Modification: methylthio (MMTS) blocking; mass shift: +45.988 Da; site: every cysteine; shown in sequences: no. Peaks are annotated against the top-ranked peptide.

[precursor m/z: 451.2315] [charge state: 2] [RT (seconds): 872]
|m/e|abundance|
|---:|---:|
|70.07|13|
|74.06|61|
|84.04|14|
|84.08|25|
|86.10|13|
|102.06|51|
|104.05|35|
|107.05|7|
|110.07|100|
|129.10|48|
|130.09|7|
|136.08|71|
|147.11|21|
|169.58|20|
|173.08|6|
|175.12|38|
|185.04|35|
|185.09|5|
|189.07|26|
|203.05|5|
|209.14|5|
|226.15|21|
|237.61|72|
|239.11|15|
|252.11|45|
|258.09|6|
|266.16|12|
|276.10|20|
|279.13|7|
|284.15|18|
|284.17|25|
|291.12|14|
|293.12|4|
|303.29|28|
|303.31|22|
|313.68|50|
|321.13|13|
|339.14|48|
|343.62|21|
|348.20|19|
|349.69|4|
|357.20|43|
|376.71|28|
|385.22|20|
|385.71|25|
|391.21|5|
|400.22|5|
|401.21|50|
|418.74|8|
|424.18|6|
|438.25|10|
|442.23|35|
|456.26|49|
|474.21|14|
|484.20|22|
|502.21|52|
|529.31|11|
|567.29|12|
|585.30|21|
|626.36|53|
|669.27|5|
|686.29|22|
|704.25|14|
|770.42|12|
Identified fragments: [(626.36, "y5"), (102.06, "imm. E"), (401.21, "y3"), (313.68, "y5(2+)"), (357.20, "y6(2+)"), (175.12, "y1"), (104.05, "imm. M"), (442.23, "precursor-18(2+)"), (376.71, "y7-18(2+)"), (189.07, "b2"), (385.71, "y7(2+)"), (84.08, "imm. K-17"), (276.10, "b3"), (348.20, "y6-18(2+)"), (84.04, "imm. E-18"), (70.07, "imm. P"), (770.42, "y7"), (529.31, "y4"), (258.09, "b3-18")]
Suggested sequence: MGSPKPER
Probability correct: 0.99
Other contenders: nothing close
PTMs: none; Chemical formula: C37H64N12O12S; Calculated mass: 900.4487 Da; Bond coverage: 6 of 7; Organism: Mus musculus; Residues whose order the peaks leave open: P6-E7

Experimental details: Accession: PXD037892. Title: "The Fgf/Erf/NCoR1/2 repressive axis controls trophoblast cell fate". Taxon: Mus musculus. Recorded for this sample: strain: TSGFP trophoblast stem cell line; material: trophoblast stem cells; genotype: Tbl1x-3xFlag overexpression; treatment: PD0325901; dose: 3 µM; extract: anti-FLAG co-immunoprecipitation of nuclear extract, on-bead digest; method: Q Exactive HF. enzyme=trypsin. MS2 fragmentation method: HCD.